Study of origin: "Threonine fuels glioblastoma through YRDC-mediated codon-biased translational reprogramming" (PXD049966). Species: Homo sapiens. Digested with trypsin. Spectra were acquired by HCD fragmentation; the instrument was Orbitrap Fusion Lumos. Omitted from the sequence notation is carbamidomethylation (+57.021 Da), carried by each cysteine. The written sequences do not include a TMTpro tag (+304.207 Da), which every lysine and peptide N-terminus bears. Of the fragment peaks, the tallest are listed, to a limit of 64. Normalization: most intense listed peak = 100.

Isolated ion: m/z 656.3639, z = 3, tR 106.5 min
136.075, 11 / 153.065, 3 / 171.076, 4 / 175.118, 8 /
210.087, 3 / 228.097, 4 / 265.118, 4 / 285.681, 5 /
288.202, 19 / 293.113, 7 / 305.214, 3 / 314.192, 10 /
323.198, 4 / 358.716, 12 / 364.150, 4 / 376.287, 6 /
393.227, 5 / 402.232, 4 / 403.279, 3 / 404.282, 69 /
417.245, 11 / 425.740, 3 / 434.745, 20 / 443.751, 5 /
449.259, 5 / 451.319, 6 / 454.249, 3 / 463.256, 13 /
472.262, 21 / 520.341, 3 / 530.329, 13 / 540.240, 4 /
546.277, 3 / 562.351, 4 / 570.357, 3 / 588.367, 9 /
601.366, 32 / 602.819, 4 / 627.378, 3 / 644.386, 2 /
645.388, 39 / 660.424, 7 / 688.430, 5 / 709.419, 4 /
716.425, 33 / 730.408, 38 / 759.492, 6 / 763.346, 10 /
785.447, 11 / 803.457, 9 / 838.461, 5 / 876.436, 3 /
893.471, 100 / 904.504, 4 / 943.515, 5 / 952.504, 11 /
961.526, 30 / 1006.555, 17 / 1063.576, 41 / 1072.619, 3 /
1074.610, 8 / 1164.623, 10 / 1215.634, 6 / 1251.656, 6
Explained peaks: 893.47 -> y7, 404.28 -> b1, 1063.58 -> y9, 645.39 -> b4, 730.41 -> y6, 716.43 -> b5, 601.37 -> y5, 961.53 -> b8, 288.20 -> y2, 1006.56 -> y8, 530.33 -> y4, 136.08 -> Y immonium, 417.25 -> y3, 785.45 -> b6-H2O, 1164.62 -> y10, 803.46 -> b6, 588.37 -> b3, 1074.61 -> b9, 175.12 -> y1, 293.11 -> int(YE), 1251.66 -> y11, 376.29 -> a1, 943.52 -> b8-H2O, 688.43 -> a5, 364.15 -> int(YEA), 904.50 -> b7, 265.12 -> int(YE-CO), 627.38 -> b4-H2O, 305.21 -> whole tag, 570.36 -> b3-H2O, 876.44 -> y7-NH3
Sequences that fit:
1. VPSGASTGIYEALELR	99%
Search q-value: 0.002; Neutral mass: 1966.070 Da